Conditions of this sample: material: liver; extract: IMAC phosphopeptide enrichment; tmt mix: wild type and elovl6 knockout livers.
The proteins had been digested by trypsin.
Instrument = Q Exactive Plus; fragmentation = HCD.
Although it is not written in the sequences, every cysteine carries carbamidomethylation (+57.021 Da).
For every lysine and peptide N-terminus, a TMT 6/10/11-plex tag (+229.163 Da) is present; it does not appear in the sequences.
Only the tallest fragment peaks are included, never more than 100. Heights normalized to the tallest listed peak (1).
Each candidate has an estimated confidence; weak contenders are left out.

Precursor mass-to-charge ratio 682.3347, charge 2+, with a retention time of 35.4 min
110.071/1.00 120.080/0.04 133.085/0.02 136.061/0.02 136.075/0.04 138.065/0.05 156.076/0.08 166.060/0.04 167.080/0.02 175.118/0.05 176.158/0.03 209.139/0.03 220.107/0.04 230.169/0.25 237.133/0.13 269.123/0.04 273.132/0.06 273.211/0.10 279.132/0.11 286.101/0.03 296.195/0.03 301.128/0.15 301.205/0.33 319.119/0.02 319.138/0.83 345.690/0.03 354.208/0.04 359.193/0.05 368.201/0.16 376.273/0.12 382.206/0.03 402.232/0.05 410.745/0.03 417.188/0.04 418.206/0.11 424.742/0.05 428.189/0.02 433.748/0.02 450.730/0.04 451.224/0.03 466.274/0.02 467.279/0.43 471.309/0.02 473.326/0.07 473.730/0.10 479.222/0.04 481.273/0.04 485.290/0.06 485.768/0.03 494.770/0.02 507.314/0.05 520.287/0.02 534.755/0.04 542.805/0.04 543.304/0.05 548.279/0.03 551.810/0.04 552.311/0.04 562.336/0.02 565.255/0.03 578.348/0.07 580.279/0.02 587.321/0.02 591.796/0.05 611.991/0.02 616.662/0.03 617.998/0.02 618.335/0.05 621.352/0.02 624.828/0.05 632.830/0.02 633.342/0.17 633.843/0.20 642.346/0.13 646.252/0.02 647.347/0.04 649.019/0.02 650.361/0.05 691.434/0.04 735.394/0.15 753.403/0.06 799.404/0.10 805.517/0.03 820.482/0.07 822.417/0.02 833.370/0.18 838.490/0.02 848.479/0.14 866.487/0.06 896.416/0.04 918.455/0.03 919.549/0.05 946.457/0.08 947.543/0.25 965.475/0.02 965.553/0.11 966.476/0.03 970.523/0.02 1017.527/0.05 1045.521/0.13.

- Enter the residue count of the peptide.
  10 residues long.

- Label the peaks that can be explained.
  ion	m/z
immonium H	110.071
y2	319.138
b3-H3PO4	467.279
b1	301.205
cleaved tag	230.169
b8-H3PO4	947.543
parent-H3PO4++ 13C	633.843
b6	833.370
parent-H3PO4++	633.342
y2-H2O	301.128
b6-H3PO4	735.394
b7-H3PO4	848.479
b8	1045.521
VH internal	237.133
y3	418.206
y7	799.404
a1	273.211
b7	946.457
b9++	591.796
a8	1017.527
b9-H3PO4++ 13C	543.304
PGNIVH internal	618.335
immonium Y	136.075
PGN internal	269.123
b9-H3PO4++	542.805
PGNIV internal	481.273
VH-CO internal	209.139
a7	918.455
PGNI internal	382.206
b3	565.255
y9-H3PO4 13C	966.476
y9-H3PO4	965.475
b5-H3PO4	621.352
PS(ph)PGNI internal	646.252

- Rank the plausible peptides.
    APS(ph)PGNIVHY (99%)

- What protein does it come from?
  Protein PRRC2C (prrc2c, A0ACD6B7S9), residues 420 to 429.